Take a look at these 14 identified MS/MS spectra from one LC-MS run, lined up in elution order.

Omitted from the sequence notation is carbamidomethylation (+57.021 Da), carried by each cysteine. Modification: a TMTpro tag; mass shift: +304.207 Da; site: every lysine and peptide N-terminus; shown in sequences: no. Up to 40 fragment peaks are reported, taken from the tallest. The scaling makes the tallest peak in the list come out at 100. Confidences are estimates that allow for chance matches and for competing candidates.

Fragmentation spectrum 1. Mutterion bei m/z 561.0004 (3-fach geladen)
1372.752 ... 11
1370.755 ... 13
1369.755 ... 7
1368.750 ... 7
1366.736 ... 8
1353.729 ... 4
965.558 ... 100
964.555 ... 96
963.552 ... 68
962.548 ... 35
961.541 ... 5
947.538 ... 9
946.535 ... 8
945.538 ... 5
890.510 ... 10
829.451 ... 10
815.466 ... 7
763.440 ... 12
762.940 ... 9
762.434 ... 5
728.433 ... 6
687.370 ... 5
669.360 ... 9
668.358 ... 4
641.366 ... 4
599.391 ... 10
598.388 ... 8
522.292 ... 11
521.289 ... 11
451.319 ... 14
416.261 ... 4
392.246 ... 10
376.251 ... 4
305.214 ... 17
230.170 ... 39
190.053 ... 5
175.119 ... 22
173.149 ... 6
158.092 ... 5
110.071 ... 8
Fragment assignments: 158.09 y1-NH3 | 175.12 y1 | 305.21 cleaved tag | 416.26 y3 | 829.45 y7
Shortlist:
1) KDNVAEQLR: 90%
From protein: Prostaglandin reductase 2 (PTGR2, Q8N8N7) | Stretches of unproven order: K1-D2, N3-E6, Q7-L8

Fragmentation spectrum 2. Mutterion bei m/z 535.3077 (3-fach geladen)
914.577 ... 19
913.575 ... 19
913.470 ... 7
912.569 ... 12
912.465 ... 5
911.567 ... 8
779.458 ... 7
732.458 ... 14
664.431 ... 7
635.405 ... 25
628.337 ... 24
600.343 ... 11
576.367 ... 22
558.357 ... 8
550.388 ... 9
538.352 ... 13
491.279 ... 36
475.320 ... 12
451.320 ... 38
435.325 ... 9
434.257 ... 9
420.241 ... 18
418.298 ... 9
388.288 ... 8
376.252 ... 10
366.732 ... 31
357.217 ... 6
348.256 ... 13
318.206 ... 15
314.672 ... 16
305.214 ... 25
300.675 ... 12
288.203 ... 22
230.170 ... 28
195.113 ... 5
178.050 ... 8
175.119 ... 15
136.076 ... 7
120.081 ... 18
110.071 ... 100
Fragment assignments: 110.07 immonium H | 120.08 immonium F | 195.11 int PP | 305.21 cleaved tag | 314.67 b3++ | 318.21 y3++ | 366.73 y4++ | 420.24 b1 | 451.32 y1 | 491.28 b2 | 538.35 y2 | 600.34 a3 | 628.34 b3 | 635.41 y3 | 732.46 y4
Shortlist:
1) DAHFPPPSK: 99%
From protein: OCIA domain-containing protein 2 (OCIAD2, Q56VL3) | Stretches of unproven order: F4-P5

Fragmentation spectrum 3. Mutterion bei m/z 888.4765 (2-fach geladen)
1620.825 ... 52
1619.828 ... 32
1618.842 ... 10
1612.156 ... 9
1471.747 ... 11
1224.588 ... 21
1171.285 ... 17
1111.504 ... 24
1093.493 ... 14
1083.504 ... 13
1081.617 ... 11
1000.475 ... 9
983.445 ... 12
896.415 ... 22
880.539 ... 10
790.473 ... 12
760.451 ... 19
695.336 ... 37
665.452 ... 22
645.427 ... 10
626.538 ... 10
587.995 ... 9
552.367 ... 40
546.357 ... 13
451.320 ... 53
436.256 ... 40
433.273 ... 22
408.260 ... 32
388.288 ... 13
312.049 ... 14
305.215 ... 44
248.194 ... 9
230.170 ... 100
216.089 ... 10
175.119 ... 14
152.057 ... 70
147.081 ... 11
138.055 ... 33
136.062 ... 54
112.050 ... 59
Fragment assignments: 305.22 cleaved tag | 408.26 a1 | 436.26 b1 | 451.32 y1 | 552.37 y2 | 665.45 y3 | 695.34 b4 | 880.54 y5 | 896.42 b6 | 983.45 b7 | 1081.62 y7 | 1083.50 a8 | 1093.49 b8-H2O | 1111.50 b8 | 1224.59 b9
Shortlist:
1) MSGDNSSQLTK: 99%
From protein: CAP-Gly domain-containing linker protein 1 (CLIP1, P30622) | Stretches of unproven order: S2-D4, N5-S6

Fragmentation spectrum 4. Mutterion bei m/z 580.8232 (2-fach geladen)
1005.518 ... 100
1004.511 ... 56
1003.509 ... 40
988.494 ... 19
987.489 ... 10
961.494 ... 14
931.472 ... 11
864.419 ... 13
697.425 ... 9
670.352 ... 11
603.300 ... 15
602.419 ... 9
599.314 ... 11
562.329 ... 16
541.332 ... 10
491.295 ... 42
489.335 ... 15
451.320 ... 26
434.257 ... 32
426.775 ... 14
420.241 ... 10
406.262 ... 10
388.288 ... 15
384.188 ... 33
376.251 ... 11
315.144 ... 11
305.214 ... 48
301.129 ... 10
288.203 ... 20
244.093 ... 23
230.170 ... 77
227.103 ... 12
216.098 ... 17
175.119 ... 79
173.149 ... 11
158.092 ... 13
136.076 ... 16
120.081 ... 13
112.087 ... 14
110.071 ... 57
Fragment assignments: 112.09 immonium R-NH3 | 158.09 y1-NH3 | 175.12 y1 | 305.21 cleaved tag | 384.19 y3-NH3 | 491.30 b1 | 562.33 b2 | 599.31 y5 | 670.35 y6
Shortlist:
1) WAPTPER: 90%
From protein: mRNA (2'-O-methyladenosine-N(6)-)-methyltransferase (PCIF1, Q9H4Z3) | Stretches of unproven order: P3-E6

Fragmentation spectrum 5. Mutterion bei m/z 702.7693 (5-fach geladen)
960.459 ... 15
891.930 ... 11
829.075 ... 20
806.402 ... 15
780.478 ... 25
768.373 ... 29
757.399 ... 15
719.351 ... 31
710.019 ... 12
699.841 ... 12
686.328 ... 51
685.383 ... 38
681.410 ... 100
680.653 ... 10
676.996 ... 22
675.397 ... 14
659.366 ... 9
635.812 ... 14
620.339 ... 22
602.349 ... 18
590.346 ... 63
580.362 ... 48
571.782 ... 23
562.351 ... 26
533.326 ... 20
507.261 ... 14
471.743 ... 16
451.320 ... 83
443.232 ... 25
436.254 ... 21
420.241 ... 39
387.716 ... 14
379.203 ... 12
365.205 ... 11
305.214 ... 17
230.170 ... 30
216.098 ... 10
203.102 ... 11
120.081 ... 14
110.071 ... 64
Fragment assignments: 110.07 immonium H | 120.08 immonium F | 216.10 int SQ | 305.21 cleaved tag | 379.20 b4++ | 436.25 b1 | 443.23 b5++ | 451.32 y1 | 471.74 b6++ | 507.26 b7++ | 562.35 y2-H2O | 571.78 b8++ | 580.36 y2 | 620.34 b3 | 635.81 b9++ | 681.41 y3 | 686.33 b15+++ | 699.84 b10++ | 719.35 b16+++ | 757.40 b4 | 768.37 b17+++ | 780.48 y4 | 891.93 b13++ | 960.46 b14++
Shortlist:
1) MPSHQGAEQQQQQHHVFISQVVTEK: 99%
From protein: Protein transport protein Sec31A (SEC31A, O94979) | Stretches of unproven order: P2-S3, I18-V21

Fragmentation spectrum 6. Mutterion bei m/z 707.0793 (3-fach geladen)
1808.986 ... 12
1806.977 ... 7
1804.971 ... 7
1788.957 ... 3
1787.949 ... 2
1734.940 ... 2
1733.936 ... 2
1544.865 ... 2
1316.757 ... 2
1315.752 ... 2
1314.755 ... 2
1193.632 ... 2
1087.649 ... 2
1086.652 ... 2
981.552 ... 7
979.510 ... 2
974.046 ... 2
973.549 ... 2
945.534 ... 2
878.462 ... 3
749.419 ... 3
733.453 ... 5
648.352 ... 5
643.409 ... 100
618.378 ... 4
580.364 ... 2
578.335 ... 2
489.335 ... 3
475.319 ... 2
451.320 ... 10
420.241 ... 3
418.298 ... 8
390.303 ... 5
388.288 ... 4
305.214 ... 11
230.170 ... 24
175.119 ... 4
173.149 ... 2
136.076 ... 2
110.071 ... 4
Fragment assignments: 305.21 cleaved tag | 390.30 a1 | 418.30 b1 | 451.32 y1 | 489.34 b2 | 580.36 y2 | 618.38 b3 | 749.42 b4 | 878.46 b5 | 979.51 b6
Shortlist:
1) IAEMETQKEK: 90%
From protein: Structural maintenance of chromosomes protein 4 (SMC4, Q9NTJ3) | Stretches of unproven order: Q7-K8

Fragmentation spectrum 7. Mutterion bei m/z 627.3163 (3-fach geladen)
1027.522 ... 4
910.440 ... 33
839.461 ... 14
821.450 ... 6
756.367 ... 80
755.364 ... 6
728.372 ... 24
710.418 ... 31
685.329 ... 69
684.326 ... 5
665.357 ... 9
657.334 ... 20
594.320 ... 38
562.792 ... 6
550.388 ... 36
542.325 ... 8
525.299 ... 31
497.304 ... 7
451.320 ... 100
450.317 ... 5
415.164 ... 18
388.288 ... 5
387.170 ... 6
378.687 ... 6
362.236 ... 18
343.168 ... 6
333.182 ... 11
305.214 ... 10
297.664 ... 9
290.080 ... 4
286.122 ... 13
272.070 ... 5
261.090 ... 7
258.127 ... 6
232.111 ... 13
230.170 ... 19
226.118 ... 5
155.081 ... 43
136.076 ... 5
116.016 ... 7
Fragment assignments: 136.08 immonium Y | 155.08 int PG | 226.12 int APG | 261.09 int ME | 272.07 int EC-H2O | 286.12 int PGM | 290.08 int EC | 305.21 cleaved tag | 362.24 b1 | 415.16 int PGME | 451.32 y1 | 497.30 a2 | 525.30 b2 | 550.39 y2 | 562.79 y7++ | 657.33 a3 | 685.33 b3 | 710.42 y3 | 728.37 a4 | 756.37 b4 | 821.45 y4-H2O | 839.46 y4 | 910.44 b6 | 1027.52 y6
Shortlist:
1) GYCAPGMECVK: 99%
From protein: Insulin-like growth factor-binding protein 7 (IGFBP7, Q16270) | Stretches of unproven order: none

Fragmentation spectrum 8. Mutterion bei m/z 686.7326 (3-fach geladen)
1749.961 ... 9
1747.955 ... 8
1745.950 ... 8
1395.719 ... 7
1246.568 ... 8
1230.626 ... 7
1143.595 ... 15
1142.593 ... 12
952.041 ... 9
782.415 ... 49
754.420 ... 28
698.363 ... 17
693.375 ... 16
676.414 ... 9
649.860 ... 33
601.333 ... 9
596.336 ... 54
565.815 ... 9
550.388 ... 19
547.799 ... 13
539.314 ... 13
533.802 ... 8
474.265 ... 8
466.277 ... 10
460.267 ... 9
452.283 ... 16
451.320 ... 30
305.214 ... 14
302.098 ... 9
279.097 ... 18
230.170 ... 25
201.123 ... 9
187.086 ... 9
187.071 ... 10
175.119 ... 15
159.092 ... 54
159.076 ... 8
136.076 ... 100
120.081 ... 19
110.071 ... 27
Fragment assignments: 120.08 immonium F | 305.21 cleaved tag | 451.32 y1 | 474.27 b6++ | 547.80 b7++ | 550.39 y2 | 698.36 b10++ | 1395.72 b10
Shortlist:
1) RNDTGVFVSDIVK: 90%
From protein: Multiple PDZ domain protein (MPDZ, O75970) | Stretches of unproven order: R1-V6, V8-D10

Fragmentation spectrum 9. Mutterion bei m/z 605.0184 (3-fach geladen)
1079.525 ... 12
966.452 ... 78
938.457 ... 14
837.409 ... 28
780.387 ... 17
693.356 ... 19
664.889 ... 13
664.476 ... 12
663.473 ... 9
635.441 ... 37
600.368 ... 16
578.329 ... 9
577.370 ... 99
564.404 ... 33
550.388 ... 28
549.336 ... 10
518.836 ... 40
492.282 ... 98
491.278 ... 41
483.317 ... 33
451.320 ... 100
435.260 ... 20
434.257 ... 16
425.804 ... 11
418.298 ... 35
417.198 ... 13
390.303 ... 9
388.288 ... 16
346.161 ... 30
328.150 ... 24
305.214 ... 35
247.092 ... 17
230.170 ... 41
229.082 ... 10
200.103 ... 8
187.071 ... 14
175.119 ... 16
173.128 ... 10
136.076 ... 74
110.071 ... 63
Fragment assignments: 305.21 cleaved tag | 390.30 a1 | 418.30 b1 | 451.32 y1 | 564.40 y2 | 578.33 b2 | 635.44 y3 | 693.36 b3 | 780.39 b4 | 837.41 b5 | 938.46 a6 | 966.45 b6
Shortlist:
1) LCDSGELVAIK: 99%
From protein: Glycogen synthase kinase-3 beta (GSK3B, P49841) | Stretches of unproven order: L7-V8

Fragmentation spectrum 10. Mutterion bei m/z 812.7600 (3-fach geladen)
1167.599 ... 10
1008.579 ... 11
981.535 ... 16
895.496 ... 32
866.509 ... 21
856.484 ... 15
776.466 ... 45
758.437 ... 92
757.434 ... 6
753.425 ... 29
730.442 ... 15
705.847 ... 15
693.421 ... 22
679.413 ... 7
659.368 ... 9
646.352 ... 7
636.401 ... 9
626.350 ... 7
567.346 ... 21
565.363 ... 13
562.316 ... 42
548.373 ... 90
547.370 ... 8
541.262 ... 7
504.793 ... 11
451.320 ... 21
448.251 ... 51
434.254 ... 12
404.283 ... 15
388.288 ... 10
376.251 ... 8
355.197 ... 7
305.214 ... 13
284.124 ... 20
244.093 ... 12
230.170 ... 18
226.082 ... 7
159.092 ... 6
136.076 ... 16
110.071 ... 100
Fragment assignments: 136.08 immonium Y | 159.09 immonium W | 305.21 cleaved tag | 404.28 b1 | 451.32 y1 | 565.36 y2 | 567.35 b2 | 636.40 y3 | 693.42 y4 | 753.43 b3 | 856.48 y5 | 866.51 b4 | 981.54 b5 | 1167.60 b7
Shortlist:
1) VYWIDGENEAVYGANK: 99%
From protein: Very low-density lipoprotein receptor (VLDLR, P98155) | Stretches of unproven order: G6-E7, N8-V11
Probable second peptide in the scan: AGEPVHIPADVTGLPMPK, charge 3, m/z 813.13; its peaks: 548.37 y2 | 562.32 b3 | 659.37 b4 | 679.41 y3 | 758.44 b5 | 776.47 y4 | 895.50 b6 | 1008.58 b7

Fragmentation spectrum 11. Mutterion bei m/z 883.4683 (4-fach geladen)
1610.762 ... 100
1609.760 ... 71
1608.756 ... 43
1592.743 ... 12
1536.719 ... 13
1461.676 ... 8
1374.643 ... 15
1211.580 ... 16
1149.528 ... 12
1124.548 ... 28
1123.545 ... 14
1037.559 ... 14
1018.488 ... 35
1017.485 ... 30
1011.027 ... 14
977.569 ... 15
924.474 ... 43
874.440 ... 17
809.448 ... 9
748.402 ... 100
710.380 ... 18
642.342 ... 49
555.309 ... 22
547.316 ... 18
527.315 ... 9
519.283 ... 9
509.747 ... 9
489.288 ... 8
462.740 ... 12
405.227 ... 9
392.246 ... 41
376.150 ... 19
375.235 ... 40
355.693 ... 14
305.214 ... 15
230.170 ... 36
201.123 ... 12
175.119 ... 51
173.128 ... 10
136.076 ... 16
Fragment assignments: 136.08 immonium Y | 305.21 cleaved tag | 489.29 y6++ | 547.32 b2 | 710.38 b3 | 809.45 b4 | 924.47 b5 | 977.57 y6 | 1011.03 y16++ | 1037.56 b6
Shortlist:
1) QNYVDLVSSLSPSLESSSQVEPGTDRK: 90%
From protein: Enoyl-CoA delta isomerase 2 (ECI2, O75521) | Stretches of unproven order: Q1-N2, V7-S11, P12-E21, P22-K27
Probable second peptide in the scan: SYSPYDMLESIR, charge 2, m/z 882.94; its peaks: 175.12 y1 | 375.24 y3 | 555.31 b2 | 642.34 b3 | 748.40 y6 | 1017.49 b6 | 1123.55 y9

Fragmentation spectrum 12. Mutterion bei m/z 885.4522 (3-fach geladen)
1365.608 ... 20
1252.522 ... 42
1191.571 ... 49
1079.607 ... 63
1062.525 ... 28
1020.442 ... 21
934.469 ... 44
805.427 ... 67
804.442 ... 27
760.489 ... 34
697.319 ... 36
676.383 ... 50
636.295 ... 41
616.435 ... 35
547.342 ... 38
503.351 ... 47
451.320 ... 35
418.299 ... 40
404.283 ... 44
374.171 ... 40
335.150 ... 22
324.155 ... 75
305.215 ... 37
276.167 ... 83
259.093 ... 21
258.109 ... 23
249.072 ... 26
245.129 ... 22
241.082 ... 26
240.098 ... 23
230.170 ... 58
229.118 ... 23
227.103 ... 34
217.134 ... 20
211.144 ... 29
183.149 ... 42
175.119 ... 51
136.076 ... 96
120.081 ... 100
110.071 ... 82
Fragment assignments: 120.08 immonium F | 175.12 y1 | 276.17 y2 | 305.22 cleaved tag | 374.17 y3-NH3 | 404.28 b1 | 503.35 b2 | 616.44 b3 | 636.30 y6 | 760.49 b5 | 1079.61 b8 | 1252.52 y11 | 1365.61 y12
Shortlist:
1) VVISGFGDPLICDNQVSTGDTR: 90%
From protein: Agrin (AGRN, O00468) | Stretches of unproven order: S4-G5, F6-D8, P9-L10, C12-V16, S17-D20

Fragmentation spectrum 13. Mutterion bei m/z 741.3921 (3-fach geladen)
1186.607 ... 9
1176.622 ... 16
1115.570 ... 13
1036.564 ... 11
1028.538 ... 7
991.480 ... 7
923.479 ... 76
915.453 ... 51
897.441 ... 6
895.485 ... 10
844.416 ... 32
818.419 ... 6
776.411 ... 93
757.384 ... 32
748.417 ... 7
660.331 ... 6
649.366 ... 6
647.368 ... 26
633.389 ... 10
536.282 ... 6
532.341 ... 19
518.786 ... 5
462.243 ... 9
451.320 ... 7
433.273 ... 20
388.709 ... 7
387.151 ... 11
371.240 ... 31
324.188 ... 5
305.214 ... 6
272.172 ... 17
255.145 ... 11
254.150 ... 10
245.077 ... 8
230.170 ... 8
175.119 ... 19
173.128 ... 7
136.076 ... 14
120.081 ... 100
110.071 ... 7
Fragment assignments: 120.08 immonium F | 175.12 y1 | 245.08 int DE | 255.15 y2-NH3 | 272.17 y2 | 305.21 cleaved tag | 371.24 y3 | 387.15 int PSSD | 433.27 b1 | 532.34 b2 | 647.37 b3 | 660.33 y6 | 748.42 a4 | 757.38 y7 | 776.41 b4 | 844.42 y8 | 895.49 a5 | 897.44 y9-H2O | 915.45 y9 | 923.48 b5 | 1028.54 y10 | 1036.56 b6 | 1115.57 y11 | 1176.62 b8-H2O | 1186.61 y12
Shortlist:
1) QVDEFLASIASPSSDVPR: 99%
From protein: Inositol hexakisphosphate and diphosphoinositol-pentakisphosphate kinase 2 (PPIP5K2, O43314) | Stretches of unproven order: S13-D15

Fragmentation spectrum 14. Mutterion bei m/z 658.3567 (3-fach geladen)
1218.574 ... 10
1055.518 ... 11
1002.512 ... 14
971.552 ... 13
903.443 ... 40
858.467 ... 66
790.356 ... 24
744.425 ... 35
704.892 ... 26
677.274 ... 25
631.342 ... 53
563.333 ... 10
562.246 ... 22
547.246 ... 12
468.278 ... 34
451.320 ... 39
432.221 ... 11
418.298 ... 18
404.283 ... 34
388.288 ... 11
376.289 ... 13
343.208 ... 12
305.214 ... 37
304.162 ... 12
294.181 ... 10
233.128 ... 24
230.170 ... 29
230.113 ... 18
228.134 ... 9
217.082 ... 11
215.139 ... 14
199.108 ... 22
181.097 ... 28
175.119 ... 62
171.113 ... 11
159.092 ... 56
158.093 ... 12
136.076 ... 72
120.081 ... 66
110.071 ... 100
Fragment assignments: 136.08 immonium Y | 158.09 y1-NH3 | 175.12 y1 | 228.13 int LN | 304.16 y2 | 305.21 cleaved tag | 468.28 b1 | 562.25 y4 | 631.34 b2 | 677.27 y5 | 744.43 b3 | 790.36 y6 | 858.47 b4 | 903.44 y7 | 971.55 b5 | 1002.51 y8
Shortlist:
1) YYLNLVLIDEEER: 99%
From protein: Vacuolar protein sorting-associated protein 26B (VPS26B, Q4G0F5) | Stretches of unproven order: none

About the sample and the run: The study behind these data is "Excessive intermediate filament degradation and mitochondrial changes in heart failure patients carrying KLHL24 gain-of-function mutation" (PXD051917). This one is from Homo sapiens. The protease here was trypsin. Fragmentation by HCD; spectra measured on Orbitrap Exploris 480.